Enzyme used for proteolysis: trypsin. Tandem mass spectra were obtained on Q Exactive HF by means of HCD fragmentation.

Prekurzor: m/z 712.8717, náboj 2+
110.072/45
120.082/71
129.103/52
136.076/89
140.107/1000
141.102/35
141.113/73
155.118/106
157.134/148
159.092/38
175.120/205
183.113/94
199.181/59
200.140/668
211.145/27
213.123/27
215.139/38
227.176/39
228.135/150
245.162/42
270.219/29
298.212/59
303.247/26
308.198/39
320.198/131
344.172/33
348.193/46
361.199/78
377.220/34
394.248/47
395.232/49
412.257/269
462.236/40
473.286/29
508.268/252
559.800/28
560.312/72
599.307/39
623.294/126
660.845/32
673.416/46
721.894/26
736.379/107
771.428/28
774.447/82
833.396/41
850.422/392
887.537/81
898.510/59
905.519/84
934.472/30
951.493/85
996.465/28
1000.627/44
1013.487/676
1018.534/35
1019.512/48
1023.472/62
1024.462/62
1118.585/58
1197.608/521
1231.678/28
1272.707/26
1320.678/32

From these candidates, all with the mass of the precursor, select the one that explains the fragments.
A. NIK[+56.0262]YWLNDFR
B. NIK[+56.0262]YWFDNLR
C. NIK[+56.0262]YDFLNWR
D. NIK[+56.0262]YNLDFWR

Option D, NIK[+56.0262]YNLDFWR.

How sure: 0.90
Matched peaks:
mz,ion
120.082,Imm-F
136.076,Imm-Y
159.092,Imm-W
175.120,y1
200.140,a2
228.135,b2
270.219,internal IK[+56.0262]-28
298.212,internal IK[+56.0262]
320.198,internal K[+56.0262]Y-28
344.172,y2-17
348.193,internal K[+56.0262]Y
361.199,y2
394.248,b3-18
395.232,b3-17
412.257,b3
462.236,internal K[+56.0262]YN
508.268,y3
599.307,y8^2
623.294,y4
736.379,y5
833.396,y6-17
850.422,y6
996.465,y7-17
1013.487,y7
1197.608,y8